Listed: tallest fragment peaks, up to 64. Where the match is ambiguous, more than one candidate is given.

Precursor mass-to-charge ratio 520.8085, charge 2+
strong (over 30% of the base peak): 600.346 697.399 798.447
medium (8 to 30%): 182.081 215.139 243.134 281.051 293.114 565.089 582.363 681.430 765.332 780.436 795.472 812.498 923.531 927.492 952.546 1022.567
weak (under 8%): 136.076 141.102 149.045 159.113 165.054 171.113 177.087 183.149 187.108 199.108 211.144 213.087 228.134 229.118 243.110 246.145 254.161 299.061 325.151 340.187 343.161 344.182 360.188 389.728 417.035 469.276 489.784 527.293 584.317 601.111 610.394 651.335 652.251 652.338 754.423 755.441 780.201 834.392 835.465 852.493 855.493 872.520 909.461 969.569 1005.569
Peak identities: 246.145: y2 | 360.188: y3 | 872.520: y8 | 969.569: y9 | 469.276: b5 | 582.363: b6 | 681.430: b7 | 795.472: b8 | 923.531: b9 | 228.134: y2-H2O | 229.118: y2-NH3 | 343.161: y3-NH3 | 855.493: y8-NH3 | 952.546: y9-NH3 | 389.728: b8-NH3^2 | 141.102: a2 | 610.394: internal-PTKALV
Peptide call: APTKALVNQV
Estimated probability: 99%
PTMs: none; Chemical formula: C46H81N13O14; Mass error: -0.1 ppm; Explained intensity: 22%; Backbone bonds with an ion: 7 of 9; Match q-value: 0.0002; Organism: Homo sapiens

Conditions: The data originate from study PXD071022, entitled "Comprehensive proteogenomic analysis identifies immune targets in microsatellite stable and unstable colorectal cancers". The sample was sourced from Homo sapiens. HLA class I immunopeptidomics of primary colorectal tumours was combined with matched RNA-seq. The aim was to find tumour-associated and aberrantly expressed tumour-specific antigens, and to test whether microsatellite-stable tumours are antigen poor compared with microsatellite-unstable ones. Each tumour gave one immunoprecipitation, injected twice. Sample details: material: primary tumor tissue (large intestine); clinical group: mucinous adenocarcinoma; extract: HLA class I peptides (W6/32 immunoprecipitation). The peptides were analyzed without enzymatic digestion. Spectra from Orbitrap Ascend.